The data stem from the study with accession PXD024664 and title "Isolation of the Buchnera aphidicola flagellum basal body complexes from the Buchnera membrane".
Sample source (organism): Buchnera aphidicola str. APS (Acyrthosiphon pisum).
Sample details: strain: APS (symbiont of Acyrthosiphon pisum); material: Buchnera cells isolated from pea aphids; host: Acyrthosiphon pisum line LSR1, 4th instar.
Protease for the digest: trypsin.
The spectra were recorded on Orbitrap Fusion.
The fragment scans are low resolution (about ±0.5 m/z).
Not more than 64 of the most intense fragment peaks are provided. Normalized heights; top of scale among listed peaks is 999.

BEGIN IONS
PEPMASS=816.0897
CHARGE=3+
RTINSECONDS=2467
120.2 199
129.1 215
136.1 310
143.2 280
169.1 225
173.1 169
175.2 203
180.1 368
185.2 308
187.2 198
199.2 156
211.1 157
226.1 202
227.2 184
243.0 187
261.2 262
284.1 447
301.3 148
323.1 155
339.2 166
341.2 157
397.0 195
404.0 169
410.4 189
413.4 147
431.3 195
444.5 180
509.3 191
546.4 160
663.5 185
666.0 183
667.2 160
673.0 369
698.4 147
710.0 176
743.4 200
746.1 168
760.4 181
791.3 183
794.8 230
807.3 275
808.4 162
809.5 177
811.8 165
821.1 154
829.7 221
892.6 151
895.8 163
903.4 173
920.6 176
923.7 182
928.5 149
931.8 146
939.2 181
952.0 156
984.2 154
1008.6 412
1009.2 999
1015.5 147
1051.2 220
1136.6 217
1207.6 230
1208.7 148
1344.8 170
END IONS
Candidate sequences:
1. GIIM(ox)PQIAVYHATDINAFATGAR 98%
Mods: oxidation on M4; Formula: C109H172N30O32S; Error: -0.1 ppm; Bonds covered: 6 of 22; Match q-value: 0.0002; Residues the ladder does not order: G1-I3, P5-Y10, A12-D14, I15-A22
Labelled peaks:
* 120.2 = imm. F
* 136.1 = imm. Y
* 143.2 = a2
* 175.2 = y1
* 284.1 = b3
* 431.3 = b4
* 673.0 = y13^2
* 920.6 = y9
* 1008.6 = y19^2
* 1136.6 = y11 or b22^2
* 1207.6 = y12
* 1208.7 = y12 M+1
* 1344.8 = y13